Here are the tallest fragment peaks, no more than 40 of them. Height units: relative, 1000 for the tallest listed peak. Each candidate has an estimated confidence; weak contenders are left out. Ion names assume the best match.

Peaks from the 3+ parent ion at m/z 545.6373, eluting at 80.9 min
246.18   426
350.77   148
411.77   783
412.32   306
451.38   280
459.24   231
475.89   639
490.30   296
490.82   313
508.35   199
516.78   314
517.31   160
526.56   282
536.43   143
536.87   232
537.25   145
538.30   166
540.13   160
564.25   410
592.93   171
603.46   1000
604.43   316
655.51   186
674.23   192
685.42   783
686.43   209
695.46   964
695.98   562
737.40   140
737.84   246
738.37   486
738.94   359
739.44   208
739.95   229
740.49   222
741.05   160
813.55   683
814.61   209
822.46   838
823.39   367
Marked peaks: 246.18 y_2 +AR, 538.30 y_4 +YE, 685.42 y_5 +F, 822.46 y_6 +H, 411.77 y_6^2, 516.78 y_8^2 +PL, 603.46 b_3 +(tmtpro)-LAN, 813.55 b_5 +PL, 475.89 b_6^2 +H, 695.46 b_9^2 +FYE, 604.43 b_3 isotope, 686.43 y_5 isotope, 814.61 b_5 isotope, 823.39 y_6 isotope
Possible identities: {"(tmtpro)-LANPLHFYEAR": "99%"}
PTMs: a TMTpro tag on the N-terminus; Monoisotopic mass: 1633.8901 Da; Precursor mass error: -0.0 ppm; Intensity explained: 54%; Backbone bonds with an ion: 5 of 10; Source protein: Nidogen-2 (NID2, Q14112); Taxon: Homo sapiens; Neutral mass: 1633.890 Da

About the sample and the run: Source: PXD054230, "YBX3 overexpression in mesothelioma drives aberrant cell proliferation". The sample analysed here came from Homo sapiens. Sample details: material: cultured cells; extract: OOPS interface (RNA-bound proteins); mixed conditions: mesothelioma patient-derived cell lines 7T, 8T, 13T and healthy primary control cells. Peptides were generated by digestion with trypsin. Mass spectrometer: Orbitrap Fusion Lumos. Fragmentation method: CID. Fragment m/z values are accurate only to about 0.5.